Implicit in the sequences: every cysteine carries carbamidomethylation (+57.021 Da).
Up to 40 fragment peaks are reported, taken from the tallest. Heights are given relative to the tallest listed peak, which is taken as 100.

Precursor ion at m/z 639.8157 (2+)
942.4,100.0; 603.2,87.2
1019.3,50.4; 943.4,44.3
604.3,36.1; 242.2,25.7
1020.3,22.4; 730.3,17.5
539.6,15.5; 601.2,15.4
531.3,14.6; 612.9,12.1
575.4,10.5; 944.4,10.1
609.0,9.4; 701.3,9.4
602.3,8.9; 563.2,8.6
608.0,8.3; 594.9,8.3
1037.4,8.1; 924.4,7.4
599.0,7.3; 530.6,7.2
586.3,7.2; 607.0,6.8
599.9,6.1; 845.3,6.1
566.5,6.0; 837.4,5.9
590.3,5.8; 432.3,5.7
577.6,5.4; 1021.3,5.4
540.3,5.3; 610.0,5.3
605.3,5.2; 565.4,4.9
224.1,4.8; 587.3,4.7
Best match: EAK[+8.0142]PDELMDSK[+8.0142]
Conf.: 99%
Runners-up: n/a
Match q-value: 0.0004
Protein: Vesicle-associated membrane protein-associated protein A (VAPA, Q9P0L0)
Protein positions: 115-125
Taxon: Homo sapiens
Order not fixed by the main ion series: L7-D9, S10-K11
Fragment annotation: 224.1 y2-H2O, 242.2 y2, 540.3 y9(2+), 575.4 y10(2+), 601.2 y5, 730.3 y6, 845.3 y7, 924.4 y8-H2O, 942.4 y8, 943.4 y8 iso1, 1019.3 b9-H2O, 1037.4 b9

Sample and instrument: Species sampled: Homo sapiens. Sample details: strain: RPE-1; material: cell lysate; extract: GFP nanotrap immunoprecipitation; silac channels: GFP (light), GFP-SNX3 (medium), GFP-SNX12 (heavy). Proteolytic enzyme: trypsin. The spectra come from LTQ Orbitrap Velos, and fragmentation was by CID. Low-resolution MS/MS; allow 0.5 m/z on fragment masses.